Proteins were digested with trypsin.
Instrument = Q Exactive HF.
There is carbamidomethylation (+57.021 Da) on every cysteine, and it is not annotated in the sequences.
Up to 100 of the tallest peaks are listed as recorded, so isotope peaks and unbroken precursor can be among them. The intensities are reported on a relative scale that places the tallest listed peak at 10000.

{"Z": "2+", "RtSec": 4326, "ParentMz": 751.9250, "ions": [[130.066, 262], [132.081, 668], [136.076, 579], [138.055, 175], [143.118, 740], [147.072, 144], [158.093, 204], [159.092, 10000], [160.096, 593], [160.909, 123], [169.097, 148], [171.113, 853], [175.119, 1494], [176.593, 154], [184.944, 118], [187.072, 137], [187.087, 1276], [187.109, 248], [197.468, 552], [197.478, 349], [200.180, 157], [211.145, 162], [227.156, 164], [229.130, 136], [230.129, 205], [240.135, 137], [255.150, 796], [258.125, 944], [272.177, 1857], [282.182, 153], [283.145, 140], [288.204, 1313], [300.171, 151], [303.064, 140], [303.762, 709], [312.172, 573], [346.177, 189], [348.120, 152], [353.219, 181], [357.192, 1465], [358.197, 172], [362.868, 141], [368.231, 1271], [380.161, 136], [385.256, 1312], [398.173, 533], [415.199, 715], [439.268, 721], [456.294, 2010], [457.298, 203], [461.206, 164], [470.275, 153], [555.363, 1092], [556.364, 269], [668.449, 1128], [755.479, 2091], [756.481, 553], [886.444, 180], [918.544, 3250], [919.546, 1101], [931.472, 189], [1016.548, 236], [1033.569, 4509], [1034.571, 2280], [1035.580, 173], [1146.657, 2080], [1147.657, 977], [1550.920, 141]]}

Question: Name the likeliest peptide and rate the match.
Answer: VAWIDYSLVAPLR, probability 99%

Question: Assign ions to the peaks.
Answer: 136.076 [imm Y] | 143.118 [a2] | 158.093 [y1-NH3] | 159.092 [imm W] | 160.096 [imm W+i] | 169.097 [int(AP)] | 171.113 [b2] | 175.119 [y1] | 211.145 [int(PL)] | 230.129 [int(AW-CO)] | 258.125 [int(AW)] | 272.177 [int(WI-CO)] | 282.182 [int(APL)] | 288.204 [y2] | 300.171 [int(WI)] | 357.192 [b3] | 358.197 [b3+i] | 368.231 [y3-NH3] | 385.256 [y3] | 415.199 [int(WID)] | 439.268 [y4-NH3] | 456.294 [y4] | 457.298 [y4+i] | 470.275 [b4] | 555.363 [y5] | 556.364 [y5+i] | 668.449 [y6] | 755.479 [y7] | 756.481 [y7+i] | 918.544 [y8] | 919.546 [y8+i] | 1016.548 [y9-NH3] | 1033.569 [y9] | 1034.571 [y9+i] | 1035.580 [y9+2i] | 1146.657 [y10] | 1147.657 [y10+i]